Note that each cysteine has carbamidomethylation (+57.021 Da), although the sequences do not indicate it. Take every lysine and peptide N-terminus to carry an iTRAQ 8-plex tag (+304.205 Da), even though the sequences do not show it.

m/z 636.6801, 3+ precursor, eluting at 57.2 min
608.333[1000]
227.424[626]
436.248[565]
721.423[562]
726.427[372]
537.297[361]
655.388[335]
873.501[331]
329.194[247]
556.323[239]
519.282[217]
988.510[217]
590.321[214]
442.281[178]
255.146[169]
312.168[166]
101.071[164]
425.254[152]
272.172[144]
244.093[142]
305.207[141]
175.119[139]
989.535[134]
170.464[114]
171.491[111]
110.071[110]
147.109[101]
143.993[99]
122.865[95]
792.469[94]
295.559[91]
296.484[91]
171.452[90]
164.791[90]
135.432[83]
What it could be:
- MTALAQDFAVNLGPR | 0.99
Mods: only the fixed ones; Mass error: -3.0 ppm; Intensity explained: 75%; Backbone bonds with an ion: 14 of 14; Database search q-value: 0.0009
Fragment annotation:
  101.071 imm Q
  175.119 y1
  244.093 int. QD
  255.146 y2-NH3
  272.172 y2
  312.168 y3-NH3
  329.194 y3
  425.254 y4-NH3
  436.248 b1
  442.281 y4
  519.282 b2-H2O
  537.297 b2
  556.323 y5
  590.321 b3-H2O
  608.333 b3
  655.388 y6
  721.423 b4
  726.427 y7
  792.469 b5
  873.501 y8
  988.510 y9

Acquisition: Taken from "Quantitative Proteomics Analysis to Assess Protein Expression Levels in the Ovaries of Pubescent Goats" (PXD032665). The sample was prepared from Capra hircus. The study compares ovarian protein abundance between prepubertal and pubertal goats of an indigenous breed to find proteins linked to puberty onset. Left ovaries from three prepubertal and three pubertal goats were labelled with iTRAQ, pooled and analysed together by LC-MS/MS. Digestion enzyme: trypsin. Mass spectrometer used: Q Exactive HF.